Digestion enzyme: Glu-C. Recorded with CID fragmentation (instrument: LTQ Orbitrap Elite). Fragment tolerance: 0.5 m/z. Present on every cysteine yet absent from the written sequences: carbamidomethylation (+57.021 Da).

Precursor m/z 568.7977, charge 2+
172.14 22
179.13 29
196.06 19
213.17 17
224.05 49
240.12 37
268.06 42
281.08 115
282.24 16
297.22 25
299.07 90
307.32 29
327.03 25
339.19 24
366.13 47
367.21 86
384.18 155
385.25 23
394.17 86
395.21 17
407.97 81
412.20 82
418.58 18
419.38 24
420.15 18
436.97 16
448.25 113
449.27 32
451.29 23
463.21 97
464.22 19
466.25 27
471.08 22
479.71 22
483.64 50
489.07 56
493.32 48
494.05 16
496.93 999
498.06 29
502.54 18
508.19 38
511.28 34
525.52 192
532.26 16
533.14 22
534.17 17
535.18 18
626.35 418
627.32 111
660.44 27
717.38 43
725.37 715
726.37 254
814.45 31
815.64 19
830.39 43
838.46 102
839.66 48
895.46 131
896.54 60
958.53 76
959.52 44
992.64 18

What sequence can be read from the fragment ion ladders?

The precursor's neutral mass is 1135.581 Da, given m/z 568.7977 and charge 2+.

The y series is read from the C-terminus and starts from water plus a proton (19.018):
y1 179.13: +160.11 = C(+57.02)
y3 463.21: +284.08 = a gap that could be F + H, or H + M(+15.99), or K/Q + R
y4 626.35: +163.14 = Y
y5 725.37: +99.02 = V
y6 838.46: +113.09 = L/I
y7 895.46: +57.00 = G
From the last y ion to the intact peptide (MH+): 241.13 = a gap that could be K/Q + L/I

Start at 1.007 (a proton) and follow the b series from the N-terminus:
b ion 299.07: +298.06 = unidentified residues
b ion 412.20: +113.13 = L/I
b ion 511.28: +99.08 = V
b ion 830.39: +319.11 = a gap that could be R + Y
b ion 958.53: +128.14 = K/Q
How far from the last b ion to MH+ minus water? 160.05 = C(+57.02)

b 830.39 plus y 463.21 differs from the neutral mass plus two protons by 156.00 = R

Putting the steps together: <241.13>GLVYR(K/Q)C. This is not a full sequence. Any L could be I.

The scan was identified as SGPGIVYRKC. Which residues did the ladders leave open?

Gap 241.13 -> SGP (241.106)
The whole peptide comes to 1135.581 Da, against 1135.581 measured.

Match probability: 0.99
Annotated peaks:
179.13	y_1 +C
463.21	y_3 +RK
626.35	y_4 +Y
725.37	y_5 +V
838.46	y_6 +I
895.46	y_7 +G
448.25	y_7²⁺
496.93	y_8²⁺ +P
525.52	y_9²⁺ +G
299.07	b_4
412.20	b_5 +I
511.28	b_6 +V
830.39	b_8 +YR
958.53	b_9 +K
224.05	b_3-H2O
281.08	b_4-H2O
394.17	b_5-H2O
493.32	b_6-H2O
384.18	a_5
464.22	y_3 13C
627.32	y_4 13C
726.37	y_5 13C
839.66	y_6 13C
896.54	y_7 13C
959.52	b_9 13C